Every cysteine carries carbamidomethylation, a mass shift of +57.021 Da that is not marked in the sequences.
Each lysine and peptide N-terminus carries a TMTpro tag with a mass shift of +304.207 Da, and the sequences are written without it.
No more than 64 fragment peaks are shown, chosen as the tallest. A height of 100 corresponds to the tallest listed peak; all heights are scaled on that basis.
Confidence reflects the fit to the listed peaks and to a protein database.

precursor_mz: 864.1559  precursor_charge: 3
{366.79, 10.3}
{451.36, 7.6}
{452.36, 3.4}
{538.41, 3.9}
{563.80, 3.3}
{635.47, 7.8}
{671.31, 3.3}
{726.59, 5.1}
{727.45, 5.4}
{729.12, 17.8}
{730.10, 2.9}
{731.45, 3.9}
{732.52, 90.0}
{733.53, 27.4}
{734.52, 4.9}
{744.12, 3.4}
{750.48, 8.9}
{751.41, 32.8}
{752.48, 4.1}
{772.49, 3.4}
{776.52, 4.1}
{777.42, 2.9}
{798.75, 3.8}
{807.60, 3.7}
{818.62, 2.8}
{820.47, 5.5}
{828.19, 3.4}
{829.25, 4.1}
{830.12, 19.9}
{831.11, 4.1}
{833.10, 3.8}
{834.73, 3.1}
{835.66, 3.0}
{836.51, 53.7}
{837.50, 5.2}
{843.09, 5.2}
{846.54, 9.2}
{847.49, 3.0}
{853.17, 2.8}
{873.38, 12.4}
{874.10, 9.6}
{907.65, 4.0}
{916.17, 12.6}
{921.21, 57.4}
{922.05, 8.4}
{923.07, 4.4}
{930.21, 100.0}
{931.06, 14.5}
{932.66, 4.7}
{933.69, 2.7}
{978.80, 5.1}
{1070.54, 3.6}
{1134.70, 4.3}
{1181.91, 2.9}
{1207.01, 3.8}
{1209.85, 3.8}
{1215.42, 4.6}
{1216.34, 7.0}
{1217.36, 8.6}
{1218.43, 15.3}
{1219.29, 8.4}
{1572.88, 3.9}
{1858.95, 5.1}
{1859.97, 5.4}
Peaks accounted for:
* 930.21 = b_11^2
* 732.52 = y_4
* 921.21 = b_11-18^2
* 733.53 = y_4 M+1
* 830.12 = b_9^2
* 729.12 = b_7^2
* 873.38 = b_10^2
* 366.79 = y_4^2
* 635.47 = y_3
* 451.36 = y_1
* 1859.97 = b_11 M+1
* 978.80 = b_12^2
* 1858.95 = b_11
* 932.66 = y_6
* 1134.70 = y_8
* 538.41 = y_2
* 772.49 = b_8^2
* 933.69 = y_6 M+1
Best match: FKLESQDSDSIPPSK - 99%
Bonds covered: 8 of 14; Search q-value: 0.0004; Species: Homo sapiens; Measured neutral mass: 2589.446 Da

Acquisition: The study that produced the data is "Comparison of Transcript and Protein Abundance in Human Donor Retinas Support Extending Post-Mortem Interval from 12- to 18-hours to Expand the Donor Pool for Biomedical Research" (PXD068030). This one is from Homo sapiens. Retina punches were lysed in SDS/TEAB by bead beating and sonication, then S-Trap trypsin digested and TMTpro 16-plex labelled. The mixture was split into 20 online high-pH fractions, then run on low-pH 140-min RP LC on an Orbitrap Eclipse with SPS-MS3. Conditions of this sample: material: retina (macular punch inferior to fovea); mixed in multiplex: post-mortem interval 12 h and 18 h, 7 donors; fraction: high pH fraction 28% acetonitrile. Cleavage enzyme: trypsin. Instrument: Orbitrap Eclipse, CID. Low-resolution MS/MS; allow 0.5 m/z on fragment masses.